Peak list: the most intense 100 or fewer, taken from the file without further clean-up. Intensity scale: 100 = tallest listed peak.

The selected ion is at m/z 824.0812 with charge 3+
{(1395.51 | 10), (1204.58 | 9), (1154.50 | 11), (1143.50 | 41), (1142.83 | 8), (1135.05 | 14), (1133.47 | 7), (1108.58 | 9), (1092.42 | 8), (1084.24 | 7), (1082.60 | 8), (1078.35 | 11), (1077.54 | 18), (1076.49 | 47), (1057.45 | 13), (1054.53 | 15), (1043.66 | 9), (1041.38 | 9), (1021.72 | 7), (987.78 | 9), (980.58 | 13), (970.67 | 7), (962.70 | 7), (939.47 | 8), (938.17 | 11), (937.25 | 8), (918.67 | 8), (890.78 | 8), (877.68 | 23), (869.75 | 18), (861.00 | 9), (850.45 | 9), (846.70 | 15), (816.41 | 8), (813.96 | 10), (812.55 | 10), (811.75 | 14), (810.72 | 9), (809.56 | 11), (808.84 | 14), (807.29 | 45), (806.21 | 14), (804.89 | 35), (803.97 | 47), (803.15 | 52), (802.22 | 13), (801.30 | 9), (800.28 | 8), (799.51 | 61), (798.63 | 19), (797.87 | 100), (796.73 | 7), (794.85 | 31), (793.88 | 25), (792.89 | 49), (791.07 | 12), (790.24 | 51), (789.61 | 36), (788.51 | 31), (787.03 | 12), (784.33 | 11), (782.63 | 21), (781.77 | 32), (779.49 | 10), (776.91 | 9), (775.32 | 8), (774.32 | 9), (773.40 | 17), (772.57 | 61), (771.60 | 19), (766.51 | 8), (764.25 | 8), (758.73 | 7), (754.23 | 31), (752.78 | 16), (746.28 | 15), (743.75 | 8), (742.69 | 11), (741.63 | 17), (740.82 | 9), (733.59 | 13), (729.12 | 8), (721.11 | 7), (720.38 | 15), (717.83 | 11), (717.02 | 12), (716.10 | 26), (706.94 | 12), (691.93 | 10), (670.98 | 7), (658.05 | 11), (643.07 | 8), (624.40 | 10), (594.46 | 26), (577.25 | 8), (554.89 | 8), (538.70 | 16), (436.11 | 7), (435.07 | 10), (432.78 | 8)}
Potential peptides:
1) (+57.02)-KGGETSEMYLIQPDTSIKPYR [long shot, 20%]
2) KGGE(+57.02)TSEMYLIQPDTSIKPYR [long shot, 5%]
3) K(+57.02)GGETSEMYLIQPDTSIKPYR [long shot, 5%]
Annotation (first sequence):
- 435.07: y3 +PYR
- 432.78: y7(2+)
- 1076.49: y9 +PD
- 1204.58: y10 +Q
- 716.10: y12(2+) +LI
- 797.87: y13(2+) +Y
- 1021.72: y17(2+)
- 1143.50: y20(2+) +GGE
- 577.25: b10(2+)
- 918.67: y15-H2O(2+)
- 794.85: b14-H2O(2+)
- 746.28: b7 or b13(2+)
- 1077.54: y9 iso1

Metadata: Proteolytic enzyme: trypsin. Fragmentation by CID. Expect fragment mass errors of up to 0.5 m/z.